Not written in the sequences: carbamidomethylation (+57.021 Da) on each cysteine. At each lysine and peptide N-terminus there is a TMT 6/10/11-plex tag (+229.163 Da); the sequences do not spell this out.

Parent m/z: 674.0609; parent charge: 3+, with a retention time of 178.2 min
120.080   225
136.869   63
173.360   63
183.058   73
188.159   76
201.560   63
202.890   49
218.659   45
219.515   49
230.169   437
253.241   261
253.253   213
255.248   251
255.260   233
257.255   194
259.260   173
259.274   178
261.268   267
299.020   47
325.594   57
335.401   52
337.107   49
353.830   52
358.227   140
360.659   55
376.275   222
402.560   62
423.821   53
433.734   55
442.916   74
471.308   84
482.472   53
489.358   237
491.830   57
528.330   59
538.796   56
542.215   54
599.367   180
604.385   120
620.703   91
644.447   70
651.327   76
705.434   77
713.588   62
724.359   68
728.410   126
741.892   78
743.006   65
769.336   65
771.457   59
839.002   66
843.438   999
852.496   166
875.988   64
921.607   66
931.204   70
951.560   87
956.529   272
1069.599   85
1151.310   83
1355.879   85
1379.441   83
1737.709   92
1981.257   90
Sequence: QIGAEDILVFTDIK (high, 99%)
Theoretical neutral mass: 2019.1658 Da
Share of listed intensity explained: 45%
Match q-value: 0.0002
Order not shown by the fragments: none
Explained peaks: y_1 (376.275), y_2 (489.358), y_3 (604.385), y_4 (705.434), y_5 (852.496), y_6 (951.560), b_1 (358.227), b_2 (471.308), b_3 (528.330), b_4 (599.367), b_5 (728.410), b_6 (843.438), b_7 (956.529), b_8 (1069.599), immonium F (120.080), whole tag (230.169)

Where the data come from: The sample originates from Mytilus galloprovincialis. Experimental condition: material: oocytes; multiplexed conditions: seawater control, DMSO 1.5 M, ethylene glycol 1.5 M, each cryoprotectant with flash freezing or monitored slow freezing; fraction: 5. For digestion, trypsin was used. The experiment used LTQ Orbitrap Elite as its mass spectrometer.